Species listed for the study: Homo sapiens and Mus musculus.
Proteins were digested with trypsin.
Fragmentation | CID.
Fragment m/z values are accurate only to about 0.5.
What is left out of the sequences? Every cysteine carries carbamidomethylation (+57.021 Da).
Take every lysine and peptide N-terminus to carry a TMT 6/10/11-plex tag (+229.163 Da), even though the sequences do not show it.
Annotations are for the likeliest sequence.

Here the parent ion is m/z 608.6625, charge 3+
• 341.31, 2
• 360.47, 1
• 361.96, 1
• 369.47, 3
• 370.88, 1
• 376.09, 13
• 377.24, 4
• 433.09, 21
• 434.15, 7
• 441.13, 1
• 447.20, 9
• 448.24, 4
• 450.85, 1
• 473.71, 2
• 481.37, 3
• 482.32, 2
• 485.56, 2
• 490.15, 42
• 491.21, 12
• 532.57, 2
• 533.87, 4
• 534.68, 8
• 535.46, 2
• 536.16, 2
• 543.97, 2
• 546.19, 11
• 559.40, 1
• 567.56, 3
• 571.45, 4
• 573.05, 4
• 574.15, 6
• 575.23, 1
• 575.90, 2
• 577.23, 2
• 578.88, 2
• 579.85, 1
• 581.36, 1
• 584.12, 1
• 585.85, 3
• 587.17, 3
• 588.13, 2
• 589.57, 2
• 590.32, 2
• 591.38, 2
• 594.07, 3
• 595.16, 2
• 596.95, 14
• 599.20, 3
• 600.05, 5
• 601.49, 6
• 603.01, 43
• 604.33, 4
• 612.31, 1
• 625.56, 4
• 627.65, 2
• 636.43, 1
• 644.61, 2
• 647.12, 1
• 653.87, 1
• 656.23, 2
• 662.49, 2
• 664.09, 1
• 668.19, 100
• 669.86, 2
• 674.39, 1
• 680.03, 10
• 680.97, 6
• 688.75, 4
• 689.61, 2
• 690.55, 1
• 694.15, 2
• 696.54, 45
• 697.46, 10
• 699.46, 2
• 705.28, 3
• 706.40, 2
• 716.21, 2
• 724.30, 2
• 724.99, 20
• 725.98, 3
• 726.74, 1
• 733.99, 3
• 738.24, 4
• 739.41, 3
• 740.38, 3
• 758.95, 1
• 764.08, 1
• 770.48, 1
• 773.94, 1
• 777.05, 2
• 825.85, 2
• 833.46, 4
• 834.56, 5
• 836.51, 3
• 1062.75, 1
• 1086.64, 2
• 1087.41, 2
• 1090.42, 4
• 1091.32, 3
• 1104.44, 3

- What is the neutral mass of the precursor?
  Using (m/z − 1.00728) × 3, the mass is 1822.966 Da.

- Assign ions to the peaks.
  y1 = 376.09, y1 iso1 = 377.24, y2 = 433.09, y2 iso1 = 434.15, y3 = 490.15, y3 iso1 = 491.21, a4 or b8(2+) = 546.19, b4 = 574.15, b4 iso1 = 575.23, b10(2+) = 668.19, b11(2+) = 696.54, b5 = 705.28, b12(2+) = 724.99, b8 = 1090.42, b8 iso1 = 1091.32

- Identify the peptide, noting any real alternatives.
  1) SSVAMQEQMLGGK | near certain, 98%

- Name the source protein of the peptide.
  Neurobeachin (NBEA, Q8NFP9, Homo sapiens), residues 537 to 549; it is shared, with other genes numbering 1.

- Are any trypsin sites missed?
  None.

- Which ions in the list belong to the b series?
  b4, b5, b8, b10, b11 and b12.

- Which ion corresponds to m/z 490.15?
  m/z 490.15 corresponds to y3, i.e. the last 3 residues (GGK), charge 1+.